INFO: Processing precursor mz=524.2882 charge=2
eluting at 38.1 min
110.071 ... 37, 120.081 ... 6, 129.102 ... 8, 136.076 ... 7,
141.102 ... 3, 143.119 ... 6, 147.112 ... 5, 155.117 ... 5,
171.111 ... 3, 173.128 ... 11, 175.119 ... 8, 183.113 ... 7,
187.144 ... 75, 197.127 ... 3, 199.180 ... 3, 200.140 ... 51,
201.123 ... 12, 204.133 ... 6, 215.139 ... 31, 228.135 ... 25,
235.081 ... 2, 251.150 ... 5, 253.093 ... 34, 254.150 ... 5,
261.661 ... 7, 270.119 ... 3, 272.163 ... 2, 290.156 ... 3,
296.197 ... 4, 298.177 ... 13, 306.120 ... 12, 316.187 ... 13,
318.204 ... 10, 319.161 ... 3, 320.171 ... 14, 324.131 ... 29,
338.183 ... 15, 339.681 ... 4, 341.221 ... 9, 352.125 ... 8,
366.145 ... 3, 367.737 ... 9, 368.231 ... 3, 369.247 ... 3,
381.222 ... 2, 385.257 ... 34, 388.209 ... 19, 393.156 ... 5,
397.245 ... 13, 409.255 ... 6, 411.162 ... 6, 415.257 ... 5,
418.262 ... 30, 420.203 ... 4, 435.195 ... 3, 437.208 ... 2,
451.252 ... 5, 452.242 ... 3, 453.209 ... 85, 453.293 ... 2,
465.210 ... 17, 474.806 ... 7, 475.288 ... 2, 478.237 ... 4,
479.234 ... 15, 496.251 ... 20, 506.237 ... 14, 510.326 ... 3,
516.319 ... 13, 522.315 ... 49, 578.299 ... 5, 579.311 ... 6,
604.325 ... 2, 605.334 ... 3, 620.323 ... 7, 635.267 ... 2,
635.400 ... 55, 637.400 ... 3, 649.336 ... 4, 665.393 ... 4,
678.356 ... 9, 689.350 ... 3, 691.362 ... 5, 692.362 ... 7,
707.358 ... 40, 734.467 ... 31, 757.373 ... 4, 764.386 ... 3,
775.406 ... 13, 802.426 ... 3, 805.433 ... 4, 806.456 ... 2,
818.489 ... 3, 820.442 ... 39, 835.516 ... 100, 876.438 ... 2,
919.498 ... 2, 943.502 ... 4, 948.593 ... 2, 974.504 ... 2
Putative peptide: NLISISTDGK [good, 90%]
Mods: none
Formula: C44H78N12O17
Calculated mass: 1046.5608 Da
Precursor error: +1.0 ppm
Share of listed intensity explained: 16%
Bonds covered: 7 of 9
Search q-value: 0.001
Source protein: Cytoplasmic dynein 1 intermediate chain 2 (Dync1i2, O88487)
Protein's organism: Mus musculus
Neutral mass: 1046.562 Da
Specificity: one end was not made by the enzyme
Assignments:
- 129.102: y1-H2O+
- 147.112: y1+
- 200.140: a2+
- 204.133: y2+
- 228.135: b2+
- 319.161: y3+
- 341.221: b3+
- 420.203: y4+
- 620.323: y6+
- 689.350: y7-H2O+
- 707.358: y7+
- 802.426: y8-H2O+
- 820.442: y8+

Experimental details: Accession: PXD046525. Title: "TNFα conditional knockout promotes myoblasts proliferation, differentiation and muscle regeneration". Species: Mus musculus. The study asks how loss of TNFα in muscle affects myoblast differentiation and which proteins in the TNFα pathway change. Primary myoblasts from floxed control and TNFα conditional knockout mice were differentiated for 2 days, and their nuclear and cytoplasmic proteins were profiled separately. Conditions of this sample: material: primary myoblasts; genotype: floxed control (Tnf flox); time: 2 days differentiation; extract: cytoplasmic protein fraction. Proteins were digested with trypsin. Tandem mass spectra were obtained on Orbitrap Exploris 480 by means of HCD fragmentation.